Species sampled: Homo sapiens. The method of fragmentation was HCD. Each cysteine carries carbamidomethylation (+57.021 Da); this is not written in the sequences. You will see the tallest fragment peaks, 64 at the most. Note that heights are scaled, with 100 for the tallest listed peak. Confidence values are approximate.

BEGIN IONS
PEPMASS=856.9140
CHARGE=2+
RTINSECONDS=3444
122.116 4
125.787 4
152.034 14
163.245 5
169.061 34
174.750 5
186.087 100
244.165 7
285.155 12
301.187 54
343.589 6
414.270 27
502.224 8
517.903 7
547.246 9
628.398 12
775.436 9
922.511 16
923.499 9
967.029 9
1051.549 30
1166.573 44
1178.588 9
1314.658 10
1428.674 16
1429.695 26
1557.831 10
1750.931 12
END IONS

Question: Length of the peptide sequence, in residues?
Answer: 15 amino acid residues.

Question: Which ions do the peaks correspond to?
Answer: {"244.165": "y2", "301.187": "y3", "414.270": "y4", "628.398": "y6", "775.436": "y7", "922.511": "y8", "1051.549": "y9", "1166.573": "y10", "1428.674": "y12", "186.087": "b2", "285.155": "b3", "547.246": "b5", "169.061": "b2-NH3"}

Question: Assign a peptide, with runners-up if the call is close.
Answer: GQVDFDEFM[+15.9949]TILGPK
Chance of being right: 0.99
Alternative assignments: none